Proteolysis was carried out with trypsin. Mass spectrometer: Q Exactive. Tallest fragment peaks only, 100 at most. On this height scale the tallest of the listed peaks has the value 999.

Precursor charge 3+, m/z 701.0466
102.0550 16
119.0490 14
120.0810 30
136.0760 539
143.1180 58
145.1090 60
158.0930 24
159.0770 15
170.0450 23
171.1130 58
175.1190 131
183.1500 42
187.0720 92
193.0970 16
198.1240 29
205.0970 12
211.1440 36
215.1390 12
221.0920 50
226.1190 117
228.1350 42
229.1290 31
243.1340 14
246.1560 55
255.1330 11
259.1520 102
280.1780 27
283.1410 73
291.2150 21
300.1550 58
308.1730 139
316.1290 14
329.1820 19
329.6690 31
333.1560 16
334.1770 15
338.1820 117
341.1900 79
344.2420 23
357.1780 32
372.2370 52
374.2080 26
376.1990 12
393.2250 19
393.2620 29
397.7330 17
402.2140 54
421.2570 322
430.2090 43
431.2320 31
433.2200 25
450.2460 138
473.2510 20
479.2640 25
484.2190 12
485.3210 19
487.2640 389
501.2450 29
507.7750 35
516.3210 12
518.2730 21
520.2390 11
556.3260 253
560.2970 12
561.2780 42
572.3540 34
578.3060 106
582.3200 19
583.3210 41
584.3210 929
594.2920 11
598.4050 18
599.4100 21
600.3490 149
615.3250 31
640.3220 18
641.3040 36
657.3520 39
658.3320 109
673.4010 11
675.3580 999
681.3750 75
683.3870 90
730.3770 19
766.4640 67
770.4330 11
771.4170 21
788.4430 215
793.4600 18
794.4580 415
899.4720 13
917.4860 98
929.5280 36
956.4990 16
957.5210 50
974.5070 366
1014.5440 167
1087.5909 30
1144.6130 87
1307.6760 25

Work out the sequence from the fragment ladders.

The neutral mass calculated from the precursor m/z 701.0466 and charge 3+ is 2100.118 Da.

Stepping through the y ions from the C-terminus, beginning from water plus a proton (19.018):
y1 175.1190: +156.1012 = R
y2 246.1560: +71.0370 = A
y3 393.2250: +147.0690 = F
y4 450.2460: +57.0210 = G
y5 578.3060: +128.0600 = Q
y6 675.3580: +97.0520 = P
y7 788.4430: +113.0850 = L/I
y8 917.4860: +129.0430 = E
y9 974.5070: +57.0210 = G
y10 1087.5909: +113.0839 = L/I
y11 1144.6130: +57.0221 = G
y12 1307.6760: +163.0630 = Y
From the end of the y ladder to the whole peptide (MH+): 793.45 = residues not identified by this step

b ladder, starting at 1.007 for a proton, read from the N-terminus:
b1 308.1730: +307.1657 = Y with the terminal +144.10
b2 421.2570: +113.0840 = L/I
b3 584.3210: +163.0640 = Y
b4 681.3750: +97.0540 = P
b5 794.4580: +113.0830 = L/I
b6 957.5210: +163.0630 = Y
b7 1014.5440: +57.0230 = G

Result: [iTRAQ4plex]-YLYPLYGLGELPQGFAR, 2100.117 Da (calculated). The mass differences alone cannot distinguish L from I.

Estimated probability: 99%
Identified fragments: 102.0550 is imm E, 120.0810 is imm F, 136.0760 is imm Y, 143.1180 is int GL-CO, 145.1090 is tag ion, 158.0930 is y1-NH3, 159.0770 is int GE-CO, 171.1130 is int GL, 175.1190 is y1, 183.1500 is int PL-CO, 187.0720 is int GE, 193.0970 is int YG-CO, 198.1240 is int PQ-CO, 205.0970 is int GF, 211.1440 is int PL, 215.1390 is int EL-CO, 221.0920 is int YG, 226.1190 is int PQ, 228.1350 is int GLG, 229.1290 is y2-NH3, 243.1340 is int EL, 246.1560 is y2, 280.1780 is a1, 283.1410 is int PQG, 300.1550 is int LGE, 308.1730 is b1, 329.6690 is y6-NH3^2, 333.1560 is int QGF, 334.1770 is int LYG, 338.1820 is y6^2, 357.1780 is int GLGE, 374.2080 is int LYP, 376.1990 is y3-NH3, 393.2250 is y3, 393.2620 is a2, 421.2570 is b2, 430.2090 is int PQGF, 431.2320 is int PLYG, 433.2200 is y4-NH3, 450.2460 is y4, 501.2450 is int PQGFA, 556.3260 is a3, 561.2780 is y5-NH3, 578.3060 is y5, 584.3210 is b3, 658.3320 is y6-NH3, 675.3580 is y6, 681.3750 is b4, 766.4640 is a5, 771.4170 is y7-NH3, 788.4430 is y7, 794.4580 is b5, 899.4720 is y8-H2O, 917.4860 is y8, 929.5280 is a6, 956.4990 is y9-H2O, 957.5210 is b6, 974.5070 is y9, 1014.5440 is b7, 1087.5909 is y10, 1144.6130 is y11, 1307.6760 is y12